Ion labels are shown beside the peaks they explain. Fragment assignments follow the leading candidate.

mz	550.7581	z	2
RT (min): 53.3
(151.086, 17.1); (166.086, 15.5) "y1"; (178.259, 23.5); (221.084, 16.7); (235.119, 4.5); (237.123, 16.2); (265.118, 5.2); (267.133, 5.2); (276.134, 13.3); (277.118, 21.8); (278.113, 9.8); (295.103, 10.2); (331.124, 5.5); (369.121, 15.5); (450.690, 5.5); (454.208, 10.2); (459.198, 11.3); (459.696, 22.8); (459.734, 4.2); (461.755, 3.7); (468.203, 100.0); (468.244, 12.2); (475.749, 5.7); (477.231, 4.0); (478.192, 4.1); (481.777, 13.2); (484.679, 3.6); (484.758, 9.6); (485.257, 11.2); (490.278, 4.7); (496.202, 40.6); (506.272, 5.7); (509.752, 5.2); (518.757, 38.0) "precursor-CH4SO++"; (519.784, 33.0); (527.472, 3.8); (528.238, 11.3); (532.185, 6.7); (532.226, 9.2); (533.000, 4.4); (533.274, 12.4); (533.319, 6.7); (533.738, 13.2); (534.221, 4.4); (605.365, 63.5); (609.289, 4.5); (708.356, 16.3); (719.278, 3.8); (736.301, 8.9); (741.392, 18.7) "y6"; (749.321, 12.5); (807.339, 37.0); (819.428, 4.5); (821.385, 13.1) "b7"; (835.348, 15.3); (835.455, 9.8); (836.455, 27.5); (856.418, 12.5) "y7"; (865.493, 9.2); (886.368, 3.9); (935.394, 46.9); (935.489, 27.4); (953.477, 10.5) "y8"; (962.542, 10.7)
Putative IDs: {"M[+15.9949]PDGKLYNF": "90%"}
Mods: oxidation on M1; Calculated monoisotopic mass: 1099.5008 Da; Error: +0.7 ppm; Share of listed intensity explained: 11%; Cleavages seen: 5 of 8; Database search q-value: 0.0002; Protein: Zinc finger MYM-type protein 2 (ZMYM2, Q9UBW7); Protein positions: 599-607; Species: Homo sapiens; Neutral mass: 1099.502 Da; Stretches of unproven order: G4-Y7
Probable second peptide in the scan: TYKVISNEF (2+, m/z 550.78): b2 265.118 | y4 496.202 | b5 605.365 | y5 609.289 | y6 708.356 | y7 836.455

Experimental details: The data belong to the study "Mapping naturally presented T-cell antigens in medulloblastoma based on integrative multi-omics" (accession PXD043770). Origin (species): Homo sapiens. Sample conditions: material: brain tumor tissue; clinical group: medulloblastoma; extract: HLA class I immunoprecipitation (W6/32). Proteolytic digestion was not part of the sample preparation. Instrument: Orbitrap Fusion Lumos, CID.